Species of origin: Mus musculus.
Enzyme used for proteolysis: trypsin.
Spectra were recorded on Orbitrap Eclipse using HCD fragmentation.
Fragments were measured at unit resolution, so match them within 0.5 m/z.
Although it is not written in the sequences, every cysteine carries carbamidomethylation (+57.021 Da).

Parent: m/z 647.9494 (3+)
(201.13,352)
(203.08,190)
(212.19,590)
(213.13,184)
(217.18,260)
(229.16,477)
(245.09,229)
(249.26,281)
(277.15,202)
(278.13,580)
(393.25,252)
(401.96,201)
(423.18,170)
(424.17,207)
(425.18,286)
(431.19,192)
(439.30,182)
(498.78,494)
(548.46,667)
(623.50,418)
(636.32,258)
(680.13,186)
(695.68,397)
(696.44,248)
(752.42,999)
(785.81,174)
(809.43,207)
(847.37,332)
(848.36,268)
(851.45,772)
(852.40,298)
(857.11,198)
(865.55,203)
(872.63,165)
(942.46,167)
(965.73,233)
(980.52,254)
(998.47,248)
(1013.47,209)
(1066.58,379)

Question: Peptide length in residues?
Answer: Its length is 16 residues.

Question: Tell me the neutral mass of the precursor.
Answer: A neutral mass of 1940.826 Da follows from (m/z − 1.00728) × 3.

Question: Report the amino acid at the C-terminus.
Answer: Lysine, K.

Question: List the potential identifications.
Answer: YNFPNPNPFVEDDMDK
Reliability: 99%
Not ruled out: none close

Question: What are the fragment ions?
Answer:
752.42 y6
851.45 y7
548.46 y9(2+)
278.13 b2
623.50 y5
847.37 b7
852.40 y7 iso1
425.18 b3
636.32 b5
393.25 y3
998.47 y8
245.09 y2-NH3